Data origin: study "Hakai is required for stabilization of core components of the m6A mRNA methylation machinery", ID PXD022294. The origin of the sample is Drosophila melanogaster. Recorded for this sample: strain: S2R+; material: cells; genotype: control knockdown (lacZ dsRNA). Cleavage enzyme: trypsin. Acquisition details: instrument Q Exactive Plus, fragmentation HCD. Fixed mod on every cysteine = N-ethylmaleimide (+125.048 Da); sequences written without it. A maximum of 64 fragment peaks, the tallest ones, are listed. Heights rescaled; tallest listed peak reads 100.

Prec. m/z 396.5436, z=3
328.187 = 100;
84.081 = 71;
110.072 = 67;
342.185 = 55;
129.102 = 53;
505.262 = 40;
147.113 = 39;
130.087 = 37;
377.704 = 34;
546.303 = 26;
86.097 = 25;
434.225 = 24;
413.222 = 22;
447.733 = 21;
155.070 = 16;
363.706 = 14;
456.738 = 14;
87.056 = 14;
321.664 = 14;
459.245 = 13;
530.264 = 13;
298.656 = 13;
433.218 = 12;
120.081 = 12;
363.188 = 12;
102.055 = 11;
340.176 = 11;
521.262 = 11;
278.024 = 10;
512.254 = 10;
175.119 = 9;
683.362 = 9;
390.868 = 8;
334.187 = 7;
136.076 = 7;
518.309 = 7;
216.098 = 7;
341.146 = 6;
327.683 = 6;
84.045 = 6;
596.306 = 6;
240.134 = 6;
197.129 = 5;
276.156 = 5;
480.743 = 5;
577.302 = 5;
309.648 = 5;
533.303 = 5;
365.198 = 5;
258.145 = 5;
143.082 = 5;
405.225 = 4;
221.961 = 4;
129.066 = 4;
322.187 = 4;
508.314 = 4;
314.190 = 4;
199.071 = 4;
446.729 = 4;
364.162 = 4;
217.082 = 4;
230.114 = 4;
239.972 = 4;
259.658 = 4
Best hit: FRELHAASEK, 99%
Mods: none
Elemental formula: C52H82N16O16
Theoretical neutral mass: 1186.6095 Da
Precursor error: -0.4 ppm
Cleavages seen: 7 of 9
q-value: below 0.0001
From protein: Smallminded, isoform A (smid, Q9VS62)
Position in protein: 480-489
Taxon: Drosophila melanogaster
Observed mass: 1186.609 Da
Residues whose order the peaks leave open: F1-E3
Annotated peaks: 84.045 [imm. E-H2O] | 84.081 [imm. K-NH3] | 86.097 [imm. L/I] | 102.055 [imm. E] | 110.072 [imm. H] | 120.081 [imm. F] | 129.102 [y1-H2O] | 130.087 [y1-NH3] | 143.082 [internal-AA] | 147.113 [y1] | 199.071 [internal-SE-H2O] | 217.082 [internal-SE] | 230.114 [internal-AAS] | 258.145 [y2-H2O] | 276.156 [y2] | 321.664 [y6++] | 322.187 [internal-LHA] | 342.185 [b5++] | 363.188 [y3] | 377.704 [b6++] | 390.868 [prec-NH3+++] | 405.225 [a3] | 413.222 [b7++] | 433.218 [b3] | 434.225 [y4] | 447.733 [b8-H2O++] | 456.738 [b8++] | 505.262 [y5] | 512.254 [b9-H2O++] | 518.309 [a4] | 521.262 [b9++] | 546.303 [b4] | 683.362 [b5]